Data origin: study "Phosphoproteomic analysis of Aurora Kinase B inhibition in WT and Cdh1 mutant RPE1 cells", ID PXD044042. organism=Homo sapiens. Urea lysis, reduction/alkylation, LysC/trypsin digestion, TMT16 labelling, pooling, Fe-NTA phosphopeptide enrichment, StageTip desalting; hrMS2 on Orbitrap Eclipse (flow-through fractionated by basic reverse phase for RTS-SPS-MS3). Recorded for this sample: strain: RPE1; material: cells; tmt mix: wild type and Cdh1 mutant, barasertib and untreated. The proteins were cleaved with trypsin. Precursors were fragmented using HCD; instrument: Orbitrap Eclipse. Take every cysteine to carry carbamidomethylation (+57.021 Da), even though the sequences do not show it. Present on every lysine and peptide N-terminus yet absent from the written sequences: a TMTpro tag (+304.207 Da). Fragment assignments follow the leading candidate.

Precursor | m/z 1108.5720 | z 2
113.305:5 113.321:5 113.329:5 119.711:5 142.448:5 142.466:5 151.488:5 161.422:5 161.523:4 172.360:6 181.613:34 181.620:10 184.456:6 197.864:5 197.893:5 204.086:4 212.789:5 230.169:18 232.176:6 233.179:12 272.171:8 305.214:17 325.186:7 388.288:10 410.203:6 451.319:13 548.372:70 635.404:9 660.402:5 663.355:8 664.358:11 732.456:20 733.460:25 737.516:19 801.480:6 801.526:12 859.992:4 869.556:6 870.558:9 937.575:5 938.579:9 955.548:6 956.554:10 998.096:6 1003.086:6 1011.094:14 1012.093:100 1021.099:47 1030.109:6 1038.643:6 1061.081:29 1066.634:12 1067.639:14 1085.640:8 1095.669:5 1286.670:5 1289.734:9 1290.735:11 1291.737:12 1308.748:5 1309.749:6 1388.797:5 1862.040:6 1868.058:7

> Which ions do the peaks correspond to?
451.319 y1; 548.372 y2; 635.404 y3; 732.456 y4; 737.516 b1; 801.480 y5-H3PO4; 955.548 y7-H3PO4; 937.575 b3-H3PO4; 305.214 tag ion

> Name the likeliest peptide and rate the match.
1. KMS[Phospho]QPGS[Phospho]PSPK - 99%